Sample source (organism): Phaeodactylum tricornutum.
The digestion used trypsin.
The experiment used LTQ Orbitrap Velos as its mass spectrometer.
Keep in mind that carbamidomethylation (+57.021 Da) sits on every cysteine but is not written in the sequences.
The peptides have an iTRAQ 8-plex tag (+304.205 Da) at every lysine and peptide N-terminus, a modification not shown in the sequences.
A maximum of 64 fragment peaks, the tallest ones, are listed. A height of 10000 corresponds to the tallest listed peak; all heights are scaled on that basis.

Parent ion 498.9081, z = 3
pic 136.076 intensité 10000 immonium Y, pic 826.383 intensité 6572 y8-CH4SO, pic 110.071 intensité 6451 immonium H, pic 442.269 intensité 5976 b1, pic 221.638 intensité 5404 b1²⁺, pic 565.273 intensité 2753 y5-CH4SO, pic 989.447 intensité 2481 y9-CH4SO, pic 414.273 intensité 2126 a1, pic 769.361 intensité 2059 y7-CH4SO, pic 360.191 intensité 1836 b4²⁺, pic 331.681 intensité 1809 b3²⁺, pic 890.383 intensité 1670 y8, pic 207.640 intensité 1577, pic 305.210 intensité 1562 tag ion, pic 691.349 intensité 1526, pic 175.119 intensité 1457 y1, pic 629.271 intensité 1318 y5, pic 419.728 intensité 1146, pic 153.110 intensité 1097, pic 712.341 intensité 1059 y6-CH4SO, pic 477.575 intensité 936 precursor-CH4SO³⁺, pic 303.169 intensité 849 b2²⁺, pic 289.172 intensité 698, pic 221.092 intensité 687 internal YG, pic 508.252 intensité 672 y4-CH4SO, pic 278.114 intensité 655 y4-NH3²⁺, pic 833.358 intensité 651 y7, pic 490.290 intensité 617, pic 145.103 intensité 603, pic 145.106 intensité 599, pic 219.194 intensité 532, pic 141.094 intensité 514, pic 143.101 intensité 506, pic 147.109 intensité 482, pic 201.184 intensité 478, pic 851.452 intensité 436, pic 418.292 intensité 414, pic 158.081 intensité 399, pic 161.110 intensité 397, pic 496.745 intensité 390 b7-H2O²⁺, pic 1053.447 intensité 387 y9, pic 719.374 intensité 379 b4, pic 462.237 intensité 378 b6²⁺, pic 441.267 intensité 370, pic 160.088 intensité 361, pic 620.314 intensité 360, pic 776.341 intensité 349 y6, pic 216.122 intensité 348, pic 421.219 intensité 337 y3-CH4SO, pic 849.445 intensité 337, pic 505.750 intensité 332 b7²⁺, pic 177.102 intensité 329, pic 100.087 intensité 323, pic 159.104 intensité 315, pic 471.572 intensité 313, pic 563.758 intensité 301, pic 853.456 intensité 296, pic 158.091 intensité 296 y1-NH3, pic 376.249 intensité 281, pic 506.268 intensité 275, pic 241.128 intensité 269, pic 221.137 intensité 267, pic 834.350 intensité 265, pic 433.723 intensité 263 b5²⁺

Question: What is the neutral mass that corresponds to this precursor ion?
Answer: In daltons, 1493.702, from (m/z − 1.00728) × 3.

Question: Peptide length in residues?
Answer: 10 residues long.

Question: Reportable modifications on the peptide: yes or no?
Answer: Yes. To report: oxidation on M9.

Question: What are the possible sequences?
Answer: HYGGFGSYM[+15.9949]R
Estimated confidence: 99%
Other possibilities: -

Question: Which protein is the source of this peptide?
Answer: Enoyl reductase (ER) domain-containing protein (PHATRDRAFT_30246, B7GA85), residues 133 to 142.

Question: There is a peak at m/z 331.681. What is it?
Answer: m/z 331.681 is b3²⁺: the first 3 residues (HYG), charge 2+.

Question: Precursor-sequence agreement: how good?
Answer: By calculation the m/z is 498.9082, which means an error of -0.2 ppm.